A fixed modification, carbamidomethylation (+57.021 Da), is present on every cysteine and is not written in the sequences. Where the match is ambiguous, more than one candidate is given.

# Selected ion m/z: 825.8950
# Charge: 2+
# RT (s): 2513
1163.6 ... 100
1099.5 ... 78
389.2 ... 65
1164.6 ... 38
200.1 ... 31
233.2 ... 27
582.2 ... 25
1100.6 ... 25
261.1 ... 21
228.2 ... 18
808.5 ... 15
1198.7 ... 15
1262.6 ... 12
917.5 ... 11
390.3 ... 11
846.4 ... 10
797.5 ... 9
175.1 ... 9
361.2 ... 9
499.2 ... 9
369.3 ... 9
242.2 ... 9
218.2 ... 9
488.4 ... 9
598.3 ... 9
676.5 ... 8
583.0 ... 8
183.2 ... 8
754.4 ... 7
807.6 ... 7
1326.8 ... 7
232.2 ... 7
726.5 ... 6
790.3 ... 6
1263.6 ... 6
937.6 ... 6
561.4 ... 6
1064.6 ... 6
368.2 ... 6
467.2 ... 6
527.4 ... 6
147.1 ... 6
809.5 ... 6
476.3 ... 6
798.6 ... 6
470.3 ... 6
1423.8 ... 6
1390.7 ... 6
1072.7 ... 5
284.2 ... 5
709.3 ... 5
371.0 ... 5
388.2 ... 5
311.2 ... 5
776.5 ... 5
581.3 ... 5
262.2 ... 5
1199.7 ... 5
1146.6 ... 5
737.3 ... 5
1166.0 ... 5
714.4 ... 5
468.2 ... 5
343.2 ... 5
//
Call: FIQVPENM(ox)SIDEGR
How sure: confident, 99%
Modified residues: oxidation on M8
Calculated mass: 1649.7719 Da
Explained intensity: 48%
Protein match: Myotilin (MYOT, Q9UBF9)
Residues: 252-265
Taxon: Homo sapiens
Order not shown by the fragments: F1-I2, P5-E6, N7-M8, S9-I10, D11-E12
Assignments: 175.1 y1, 232.2 y2, 233.2 a2, 261.1 b2, 343.2 y3-H2O, 361.2 y3 or a3, 389.2 b3, 390.3 b3 iso1, 470.3 b4-H2O, 476.3 y4, 488.4 b4, 582.2 y10++, 676.5 y6, 714.4 b6, 937.6 y8, 1146.6 y10-NH3, 1163.6 y10, 1164.6 y10 iso1, 1262.6 y11, 1263.6 y11 iso1, 1390.7 y12

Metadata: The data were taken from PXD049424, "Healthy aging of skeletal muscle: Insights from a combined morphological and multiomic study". Sample origin: Homo sapiens. Conditions of this sample: material: skeletal muscle biopsy; clinical group: healthy (no neuromuscular disorder); extract: whole tissue protein lysate, tryptic digest. Digestion of the proteins employed trypsin. Recorded with HCD fragmentation (instrument: Orbitrap Fusion Lumos). Fragment m/z values are accurate only to about 0.5.